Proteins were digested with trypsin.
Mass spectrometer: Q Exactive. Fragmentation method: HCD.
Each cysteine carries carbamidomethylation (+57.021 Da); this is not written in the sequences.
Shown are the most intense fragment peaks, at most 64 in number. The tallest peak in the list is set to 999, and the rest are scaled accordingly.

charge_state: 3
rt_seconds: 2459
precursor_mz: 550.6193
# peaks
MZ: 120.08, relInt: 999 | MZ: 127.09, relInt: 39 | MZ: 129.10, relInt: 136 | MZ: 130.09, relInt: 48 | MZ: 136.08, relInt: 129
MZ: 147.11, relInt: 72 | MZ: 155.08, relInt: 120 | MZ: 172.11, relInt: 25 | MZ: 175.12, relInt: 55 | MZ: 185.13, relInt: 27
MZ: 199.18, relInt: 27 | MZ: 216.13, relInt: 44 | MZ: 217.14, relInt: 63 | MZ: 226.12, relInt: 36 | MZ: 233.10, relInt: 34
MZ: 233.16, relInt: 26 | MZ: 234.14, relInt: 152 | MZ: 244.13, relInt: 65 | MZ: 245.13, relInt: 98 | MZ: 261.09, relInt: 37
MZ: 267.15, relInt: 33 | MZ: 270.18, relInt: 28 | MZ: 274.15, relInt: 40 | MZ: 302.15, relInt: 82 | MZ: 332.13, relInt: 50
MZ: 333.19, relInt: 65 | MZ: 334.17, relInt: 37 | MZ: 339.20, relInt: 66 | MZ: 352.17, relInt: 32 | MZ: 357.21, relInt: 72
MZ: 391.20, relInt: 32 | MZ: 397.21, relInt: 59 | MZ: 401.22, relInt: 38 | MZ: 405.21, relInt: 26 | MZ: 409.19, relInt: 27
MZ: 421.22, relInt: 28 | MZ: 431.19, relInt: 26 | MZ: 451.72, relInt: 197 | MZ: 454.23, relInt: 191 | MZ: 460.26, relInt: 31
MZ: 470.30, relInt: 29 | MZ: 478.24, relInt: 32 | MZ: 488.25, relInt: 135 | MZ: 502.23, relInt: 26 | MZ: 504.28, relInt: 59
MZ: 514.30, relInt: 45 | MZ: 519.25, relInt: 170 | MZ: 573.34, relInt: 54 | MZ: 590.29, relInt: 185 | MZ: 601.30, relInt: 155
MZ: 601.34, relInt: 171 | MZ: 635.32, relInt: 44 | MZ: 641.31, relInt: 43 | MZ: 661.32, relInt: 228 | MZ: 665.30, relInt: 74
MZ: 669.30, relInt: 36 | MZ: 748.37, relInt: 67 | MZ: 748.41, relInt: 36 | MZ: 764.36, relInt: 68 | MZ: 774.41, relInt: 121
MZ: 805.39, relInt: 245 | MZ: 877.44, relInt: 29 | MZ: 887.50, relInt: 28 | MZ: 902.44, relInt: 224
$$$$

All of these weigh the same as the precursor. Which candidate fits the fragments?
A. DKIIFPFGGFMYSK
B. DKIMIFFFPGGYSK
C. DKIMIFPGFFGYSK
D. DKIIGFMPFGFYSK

Answer: C

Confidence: 99%
Assigned peaks:
* 147.11 = y1+
* 234.14 = y2+
* 397.21 = y3+
* 454.23 = y4+
* 601.30 = y5+
* 748.37 = y6+
* 805.39 = y7+
* 902.44 = y8+
* 451.72 = y8++
* 244.13 = b2+
* 357.21 = b3+
* 488.25 = b4+
* 601.34 = b5+
* 129.10 = y1-H2O+
* 130.09 = y1-NH3+
* 226.12 = b2-H2O+
* 339.20 = b3-H2O+
* 216.13 = a2+
* 460.26 = a4+
* 573.34 = a5+
* 127.09 = int PG-CO
* 155.08 = int PG
* 217.14 = int IM-CO
* 245.13 = int IM
* 302.15 = int FPG
* 352.17 = int GFF
* 409.19 = int GFFG
* 669.30 = int PGFFGY
* 120.08 = immonium F
* 136.08 = immonium Y